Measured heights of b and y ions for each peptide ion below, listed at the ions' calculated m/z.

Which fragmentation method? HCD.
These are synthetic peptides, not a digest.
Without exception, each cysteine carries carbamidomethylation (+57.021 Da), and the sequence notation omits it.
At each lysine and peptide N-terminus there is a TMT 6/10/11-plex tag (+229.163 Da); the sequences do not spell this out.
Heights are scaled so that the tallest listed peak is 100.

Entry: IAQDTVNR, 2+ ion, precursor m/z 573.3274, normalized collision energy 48
175.12 / 100 "y1"
289.16 / 15 "y2"
343.25 / 50 "b1"
388.23 / 13 "y3"
414.29 / 50 "b2"
489.28 / 90 "y4"
542.35 / 30 "b3"
604.30 / 11 "y5"
657.38 / 97 "b4"
732.36 / 7 "y6"
758.42 / 32 "b5"
803.40 / 22 "y7"

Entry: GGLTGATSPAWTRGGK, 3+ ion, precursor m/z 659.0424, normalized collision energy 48
287.19 / 48 "b1"
323.71 / 6 "y4 2+"
344.21 / 100 "b2"
374.24 / 7 "y5 2+"
376.28 / 29 "y1"
433.30 / 28 "y2"
457.30 / 61 "b3"
467.28 / 2 "y6 2+"
490.32 / 87 "y3"
551.32 / 12 "y8 2+"
558.34 / 40 "b4"
594.84 / 4 "y9 2+"
615.37 / 78 "b5"
645.36 / 2 "y10 2+"
646.42 / 3 "y4"
686.40 / 55 "b6"
709.39 / 6 "y12 2+"
747.47 / 4 "y5"
759.91 / 4 "y13 2+"
787.45 / 24 "b7"
874.48 / 23 "b8"
1004.58 / 3 "y7"
1042.57 / 7 "b10"
1101.64 / 11 "y8"
1188.67 / 4 "y9"
1289.72 / 5 "y10"

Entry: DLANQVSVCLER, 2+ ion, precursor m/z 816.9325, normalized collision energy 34
175.12 / 100 "y1"
304.16 / 8 "y2"
345.20 / 89 "b1"
417.25 / 9 "y3"
458.28 / 51 "b2"
529.32 / 39 "b3"
577.28 / 12 "y4"
643.36 / 24 "b4"
676.34 / 6 "y5"
763.38 / 34 "y6"
771.42 / 72 "b5"
862.45 / 24 "y7"
870.49 / 36 "b6"
957.52 / 26 "b7"
990.50 / 14 "y8"
1056.59 / 14 "b8"
1104.55 / 29 "y9"
1175.58 / 36 "y10"
1216.62 / 10 "b9"
1288.67 / 47 "y11"
1329.70 / 8 "b10"
1458.75 / 17 "b11"

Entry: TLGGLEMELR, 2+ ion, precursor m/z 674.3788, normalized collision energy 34
175.12 / 53 "y1"
288.20 / 100 "y2"
331.22 / 35 "b1"
417.25 / 3 "y3"
444.30 / 17 "b2"
501.32 / 9 "b3"
548.29 / 30 "y4"
558.34 / 11 "b4"
671.43 / 20 "b5"
677.33 / 4 "y5"
790.41 / 3 "y6"
800.47 / 59 "b6"
847.43 / 5 "y7"
904.46 / 24 "y8"
931.51 / 21 "b7"
1017.54 / 24 "y9"
1060.55 / 60 "b8"
1173.64 / 14 "b9"

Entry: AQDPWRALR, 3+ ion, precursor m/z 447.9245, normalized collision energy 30
175.12 / 5 "y1"
301.21 / 2 "b1"
359.24 / 2 "y3"
399.74 / 100 "y6 2+"
429.27 / 3 "b2"
544.29 / 49 "b3"
584.33 / 1 "b8 2+"

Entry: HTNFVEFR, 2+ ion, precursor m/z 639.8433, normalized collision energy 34
175.12 / 33 "y1"
322.19 / 100 "y2"
365.20 / 17 "b4 2+"
367.23 / 28 "b1"
468.28 / 28 "b2"
479.25 / 11 "b6 2+"
582.32 / 11 "b3"
729.39 / 17 "b4"
811.41 / 6 "y6"
828.46 / 17 "b5"
912.46 / 22 "y7"
957.50 / 39 "b6"

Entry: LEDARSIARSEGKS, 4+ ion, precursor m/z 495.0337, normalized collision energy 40
106.05 / 1 "y1"
343.25 / 6 "b1"
407.73 / 2 "b5 2+"
440.59 / 1 "y10 3+"
451.25 / 2 "b6 2+"
463.31 / 3 "y2"
464.27 / 100 "y11 3+"
472.30 / 10 "b2"
482.27 / 6 "y7 2+"
502.61 / 2 "y12 3+"
507.79 / 2 "b7 2+"
520.33 / 11 "y3"
538.82 / 5 "y8 2+"
543.31 / 3 "b8 2+"
582.33 / 18 "y9 2+"
587.32 / 60 "b3"
649.37 / 2 "y4"
658.36 / 1 "b4"
736.40 / 3 "y5"